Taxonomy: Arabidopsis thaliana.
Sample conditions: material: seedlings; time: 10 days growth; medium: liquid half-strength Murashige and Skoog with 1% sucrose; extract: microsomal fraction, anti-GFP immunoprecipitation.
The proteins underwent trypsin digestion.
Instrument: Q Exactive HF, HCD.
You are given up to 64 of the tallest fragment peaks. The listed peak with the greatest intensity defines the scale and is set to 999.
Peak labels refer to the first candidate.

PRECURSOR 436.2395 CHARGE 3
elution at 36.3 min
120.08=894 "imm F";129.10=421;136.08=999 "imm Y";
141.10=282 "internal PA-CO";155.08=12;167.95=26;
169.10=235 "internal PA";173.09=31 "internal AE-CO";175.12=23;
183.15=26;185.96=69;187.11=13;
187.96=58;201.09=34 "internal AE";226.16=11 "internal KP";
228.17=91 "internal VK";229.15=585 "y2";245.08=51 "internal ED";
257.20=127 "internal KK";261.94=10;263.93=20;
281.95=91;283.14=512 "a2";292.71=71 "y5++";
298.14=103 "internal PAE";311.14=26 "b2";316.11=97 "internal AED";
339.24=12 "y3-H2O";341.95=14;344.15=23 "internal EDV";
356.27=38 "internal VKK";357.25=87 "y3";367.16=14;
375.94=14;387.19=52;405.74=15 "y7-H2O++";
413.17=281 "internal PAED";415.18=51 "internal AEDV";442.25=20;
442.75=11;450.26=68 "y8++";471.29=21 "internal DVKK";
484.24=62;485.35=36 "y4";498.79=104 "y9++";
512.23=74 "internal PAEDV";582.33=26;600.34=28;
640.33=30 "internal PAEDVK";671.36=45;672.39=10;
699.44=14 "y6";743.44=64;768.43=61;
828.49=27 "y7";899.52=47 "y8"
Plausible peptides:
#1 FYPAEDVKKPL [99%]
Molecular formula: C63H95N13O17
Theoretical neutral mass: 1305.6969 Da
Bond coverage: 8 of 10
Order not shown by the fragments: F1-Y2, P10-L11